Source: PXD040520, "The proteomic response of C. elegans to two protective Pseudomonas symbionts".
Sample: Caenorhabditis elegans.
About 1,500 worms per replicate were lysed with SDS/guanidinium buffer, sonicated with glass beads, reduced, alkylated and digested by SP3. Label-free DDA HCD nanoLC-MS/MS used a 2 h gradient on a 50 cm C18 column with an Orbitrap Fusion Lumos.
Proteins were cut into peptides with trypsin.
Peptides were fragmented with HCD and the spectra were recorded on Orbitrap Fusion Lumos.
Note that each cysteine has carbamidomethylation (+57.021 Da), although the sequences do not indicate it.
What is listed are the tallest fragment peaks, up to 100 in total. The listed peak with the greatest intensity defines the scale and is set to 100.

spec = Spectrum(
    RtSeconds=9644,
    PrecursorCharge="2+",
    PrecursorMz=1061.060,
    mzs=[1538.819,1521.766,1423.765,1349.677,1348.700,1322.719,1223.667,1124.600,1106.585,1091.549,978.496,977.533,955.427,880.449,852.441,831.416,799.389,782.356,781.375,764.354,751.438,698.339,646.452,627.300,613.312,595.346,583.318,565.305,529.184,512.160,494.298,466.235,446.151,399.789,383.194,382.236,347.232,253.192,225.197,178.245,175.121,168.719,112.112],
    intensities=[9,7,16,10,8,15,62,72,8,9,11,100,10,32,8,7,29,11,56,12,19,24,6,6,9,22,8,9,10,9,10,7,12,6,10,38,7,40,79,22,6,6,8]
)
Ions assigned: 347.232 (y3) | 494.298 (y4) | 595.346 (y5) | 751.438 (y7) | 977.533 (y9) | 1124.600 (y10) | 1223.667 (y11) | 1322.719 (y12) | 1423.765 (y13) | 1538.819 (y14) | 253.192 (b2) | 382.236 (b3) | 583.318 (b5) | 698.339 (b6) | 799.389 (b7) | 1106.585 (y10-H2O) | 1521.766 (y14-NH3) | 565.305 (b5-H2O) | 781.375 (b7-H2O) | 782.356 (b7-NH3) | 880.449 (b8-H2O) | 112.112 (a1) | 225.197 (a2) | 383.194 (internal-PEGV) | 446.151 (internal-ESND)
Assignment: [Delta:H(2)C(2)]-LIESNDTVVFPEGVTFTVK
Reliability: highly likely
Calculated mass: 2120.1041 Da | Matched intensity: 81% | Bonds covered: 12 of 18 | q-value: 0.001 | Taxon: Caenorhabditis elegans | Neutral mass: 2120.105 Da